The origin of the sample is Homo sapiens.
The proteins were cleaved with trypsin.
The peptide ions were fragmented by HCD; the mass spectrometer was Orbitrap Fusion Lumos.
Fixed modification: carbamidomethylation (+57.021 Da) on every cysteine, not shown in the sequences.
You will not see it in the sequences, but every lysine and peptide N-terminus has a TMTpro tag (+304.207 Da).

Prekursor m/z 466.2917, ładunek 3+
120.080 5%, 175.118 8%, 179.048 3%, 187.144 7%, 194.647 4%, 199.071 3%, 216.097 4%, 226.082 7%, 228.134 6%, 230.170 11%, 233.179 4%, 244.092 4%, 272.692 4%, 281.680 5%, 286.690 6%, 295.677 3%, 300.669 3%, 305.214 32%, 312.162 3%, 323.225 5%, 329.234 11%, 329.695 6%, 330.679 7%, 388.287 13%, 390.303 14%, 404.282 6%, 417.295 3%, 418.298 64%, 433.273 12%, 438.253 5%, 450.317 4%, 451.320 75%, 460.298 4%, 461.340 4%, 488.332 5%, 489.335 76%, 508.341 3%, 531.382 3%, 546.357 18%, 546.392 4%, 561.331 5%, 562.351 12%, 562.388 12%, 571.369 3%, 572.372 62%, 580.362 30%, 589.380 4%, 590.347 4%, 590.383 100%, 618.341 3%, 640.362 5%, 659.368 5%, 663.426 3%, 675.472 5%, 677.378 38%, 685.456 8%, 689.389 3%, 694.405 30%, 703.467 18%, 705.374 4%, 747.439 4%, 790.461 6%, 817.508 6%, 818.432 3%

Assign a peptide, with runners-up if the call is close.
LATLNEK
Confidence: almost certain
Could also be: none found

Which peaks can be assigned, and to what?
216.10  internal NE-CO
226.08  internal NE-H2O
228.13  internal LN
244.09  internal NE
281.68  y2-H2O²⁺
305.21  tag ion
390.30  a1
418.30  b1
451.32  y1
461.34  a2
489.34  b2
562.35  y2-H2O
562.39  a3
572.37  b3-H2O
580.36  y2
590.38  b3
675.47  a4
677.38  y3-NH3
685.46  b4-H2O
694.41  y3
703.47  b4
790.46  y4-NH3
817.51  b5

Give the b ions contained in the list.
b1, b2, b3, b4 and b5.

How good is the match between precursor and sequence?
Against the calculated m/z of 466.2934, the error is -3.6 ppm.

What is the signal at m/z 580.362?
Assignment for m/z 580.362: y2, i.e. the last 2 residues (EK), charge 1+.